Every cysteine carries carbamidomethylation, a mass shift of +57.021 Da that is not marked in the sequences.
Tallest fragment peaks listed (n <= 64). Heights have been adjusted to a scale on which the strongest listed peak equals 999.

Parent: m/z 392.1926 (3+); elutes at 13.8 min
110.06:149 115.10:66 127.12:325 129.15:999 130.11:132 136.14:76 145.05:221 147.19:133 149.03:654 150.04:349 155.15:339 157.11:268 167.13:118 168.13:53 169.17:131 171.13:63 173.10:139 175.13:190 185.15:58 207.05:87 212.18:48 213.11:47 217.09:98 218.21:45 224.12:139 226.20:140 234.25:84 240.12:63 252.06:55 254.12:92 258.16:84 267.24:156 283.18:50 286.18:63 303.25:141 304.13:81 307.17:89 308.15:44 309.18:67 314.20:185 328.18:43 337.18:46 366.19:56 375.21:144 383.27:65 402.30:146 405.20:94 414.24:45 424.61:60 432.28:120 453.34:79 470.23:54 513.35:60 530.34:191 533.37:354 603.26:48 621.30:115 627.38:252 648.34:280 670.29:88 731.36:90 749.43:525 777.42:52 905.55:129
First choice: DGPGVTDTERK
Match probability: 99%
Modifications: none
Elemental formula: C47H79N15O20
Calculated mass: 1173.5626 Da
Precursor mass error: -5.6 ppm
Share of listed intensity explained: 43%
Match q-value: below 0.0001
Peak annotations:
147.19  y1
303.25  y2
432.28  y3
533.37  y4
267.24  y4(2+)
648.34  y5
749.43  y6
375.21  y6(2+)
905.55  y8
453.34  y8(2+)
530.34  y10(2+)
173.10  b2
129.15  y1-H2O
286.18  y2-NH3
414.24  y3-H2O
731.36  y6-H2O
366.19  y6-H2O(2+)
252.06  b3-H2O
309.18  b4-H2O
145.05  a2
217.09  y5(3+) or y3(2+)

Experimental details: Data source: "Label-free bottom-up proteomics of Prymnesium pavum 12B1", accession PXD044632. Material from Prymnesium parvum was analysed. Recorded for this sample: strain: 12B1; material: lyophilized cell pellet; extract: tryptic peptides (urea/SDS lysate). The protease used was trypsin. The measurements used Orbitrap Fusion as the mass spectrometer and HCD for fragmentation. MS2 resolution: low (0.5 m/z tolerance).